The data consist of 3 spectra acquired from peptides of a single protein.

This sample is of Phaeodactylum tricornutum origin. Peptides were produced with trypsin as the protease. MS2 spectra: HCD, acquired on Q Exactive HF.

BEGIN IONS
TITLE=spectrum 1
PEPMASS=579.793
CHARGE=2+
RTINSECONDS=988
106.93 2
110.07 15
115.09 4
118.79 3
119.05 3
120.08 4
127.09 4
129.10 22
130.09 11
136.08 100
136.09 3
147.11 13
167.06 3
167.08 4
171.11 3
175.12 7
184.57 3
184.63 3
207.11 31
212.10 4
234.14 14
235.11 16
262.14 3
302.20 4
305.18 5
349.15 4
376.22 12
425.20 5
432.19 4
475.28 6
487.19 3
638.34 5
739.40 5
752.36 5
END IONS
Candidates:
1. YANATYVAASK: secure
Matched peaks: 129.10 -> y1-H2O | 130.09 -> y1-NH3 | 136.08 -> immonium Y | 147.11 -> y1 | 171.11 -> int VA | 207.11 -> a2 | 234.14 -> y2 | 235.11 -> b2 | 305.18 -> y3 | 349.15 -> b3 | 376.22 -> y4 | 475.28 -> y5 | 638.34 -> y6 | 739.40 -> y7

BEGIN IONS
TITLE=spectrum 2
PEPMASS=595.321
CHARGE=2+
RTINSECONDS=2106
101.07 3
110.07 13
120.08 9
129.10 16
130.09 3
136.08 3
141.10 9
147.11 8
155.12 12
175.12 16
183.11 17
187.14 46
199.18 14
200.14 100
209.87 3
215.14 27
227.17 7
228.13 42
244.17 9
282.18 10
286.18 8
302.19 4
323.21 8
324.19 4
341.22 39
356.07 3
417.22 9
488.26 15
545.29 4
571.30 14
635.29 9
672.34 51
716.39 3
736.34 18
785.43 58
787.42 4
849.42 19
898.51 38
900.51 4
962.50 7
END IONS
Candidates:
1. NLLITM[+15.9949]AGNAR: secure
Matched peaks: 175.12 -> y1 | 187.14 -> int IT-CO | 199.18 -> int LL-CO | 200.14 -> a2 | 215.14 -> int IT | 227.17 -> int LL | 228.13 -> b2 | 323.21 -> b3-H2O | 324.19 -> b3-NH3 | 341.22 -> b3 | 417.22 -> y4 | 488.26 -> y5 | 571.30 -> y6-CH4SO | 635.29 -> y6 | 672.34 -> y7-CH4SO | 736.34 -> y7 | 785.43 -> y8-CH4SO | 849.42 -> y8 | 898.51 -> y9-CH4SO | 962.50 -> y9

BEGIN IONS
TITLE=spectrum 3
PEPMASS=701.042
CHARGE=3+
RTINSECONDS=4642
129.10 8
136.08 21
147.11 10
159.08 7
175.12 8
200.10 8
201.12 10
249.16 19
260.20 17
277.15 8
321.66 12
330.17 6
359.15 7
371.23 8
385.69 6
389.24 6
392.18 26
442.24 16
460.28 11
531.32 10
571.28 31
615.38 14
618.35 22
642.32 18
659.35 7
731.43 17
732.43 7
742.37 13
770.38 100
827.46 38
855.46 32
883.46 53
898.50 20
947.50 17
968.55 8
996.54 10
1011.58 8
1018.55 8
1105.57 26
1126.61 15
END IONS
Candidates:
1. RGEVEAQIISASELSAAELK: secure
Matched peaks: 129.10 -> y1-H2O | 147.11 -> y1 | 159.08 -> int SA | 200.10 -> int AQ | 201.12 -> int IS | 260.20 -> y2 | 321.66 -> b6 2+ | 359.15 -> int SAAE | 371.23 -> y3-H2O | 385.69 -> b7 2+ | 389.24 -> y3 | 442.24 -> b4 | 460.28 -> y4 | 531.32 -> y5 | 571.28 -> b5 | 618.35 -> y6 | 642.32 -> b6 | 731.43 -> y7 | 770.38 -> b7 | 855.46 -> a8 | 883.46 -> b8 | 947.50 -> y9 | 968.55 -> a9 | 996.54 -> b9 | 1018.55 -> y10 | 1105.57 -> y11
Apparently also in the isolation window: LYDIAPDLVVER, charge 2, m/z 701.88; its peaks: 175.12 -> y1 | 277.15 -> b2 | 392.18 -> b3 | 615.38 -> y5 | 827.46 -> y7 | 898.50 -> y8 | 1011.58 -> y9 | 1126.61 -> y10

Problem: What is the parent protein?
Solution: ATP synthase subunit O, mitochondrial (PTTT1_LOCUS46706, A0A8J9SHL9).

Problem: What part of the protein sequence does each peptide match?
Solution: YANATYVAASK (52-62), NLLITMAGNAR (116-126), RGEVEAQIISASELSAAELK (145-164).

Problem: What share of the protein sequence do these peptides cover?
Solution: Of 220 residues, they cover 42 (19%).